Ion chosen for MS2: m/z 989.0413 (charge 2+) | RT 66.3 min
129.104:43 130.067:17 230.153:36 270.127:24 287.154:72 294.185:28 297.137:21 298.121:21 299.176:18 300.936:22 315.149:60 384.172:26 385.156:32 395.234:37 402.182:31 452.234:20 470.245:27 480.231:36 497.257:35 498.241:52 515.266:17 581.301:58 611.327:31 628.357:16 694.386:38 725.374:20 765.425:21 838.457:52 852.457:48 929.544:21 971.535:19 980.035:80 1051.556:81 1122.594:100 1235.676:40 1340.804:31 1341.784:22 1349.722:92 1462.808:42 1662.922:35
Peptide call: QWSLLNLAAQSALGETKF (prob. 0.99)
Modified residues: none | Monoisotopic mass: 1976.0367 Da | Explained intensity: 81% | Cleavages seen: 13 of 17 | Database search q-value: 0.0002 | Measured neutral mass: 1976.068 Da | Residues whose order the peaks leave open: Q1-W2, A9-Q10, G14-E15, K17-F18
Fragment annotation: y(2) at 294.19, y(3) at 395.23, y(5) at 581.30, y(6) at 694.39, y(7) at 765.43, y(8) at 852.46, y(10) at 1051.56, y(11) at 1122.59, y(12) at 1235.68, y(13) at 1349.72, y(14) at 1462.81, y(16) at 1662.92, b(2) at 315.15, b(3) at 402.18, b(4) at 515.27, b(5) at 628.36, b(2)-H2O at 297.14, b(2)-NH3 at 298.12, b(3)-H2O at 384.17, b(3)-NH3 at 385.16, b(4)-H2O at 497.26, b(4)-NH3 at 498.24, b(5)-NH3 at 611.33, b(6)-NH3 at 725.37, b(7)-NH3 at 838.46, a(2) at 287.15, prec-H2O²⁺ at 980.04, int TK at 230.15, int NLA at 299.18

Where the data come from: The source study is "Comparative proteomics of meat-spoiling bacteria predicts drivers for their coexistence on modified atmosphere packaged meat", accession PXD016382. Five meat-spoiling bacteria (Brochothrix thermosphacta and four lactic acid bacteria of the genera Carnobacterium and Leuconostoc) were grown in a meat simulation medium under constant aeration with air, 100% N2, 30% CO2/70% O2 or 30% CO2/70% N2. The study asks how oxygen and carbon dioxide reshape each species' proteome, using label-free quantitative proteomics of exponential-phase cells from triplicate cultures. Conditions of this sample: material: bacterial cells; medium: meat simulation medium; time: exponential growth phase. Cleavage enzyme: trypsin. For these measurements the instrument was Q Exactive HF-X and fragmentation was done by HCD.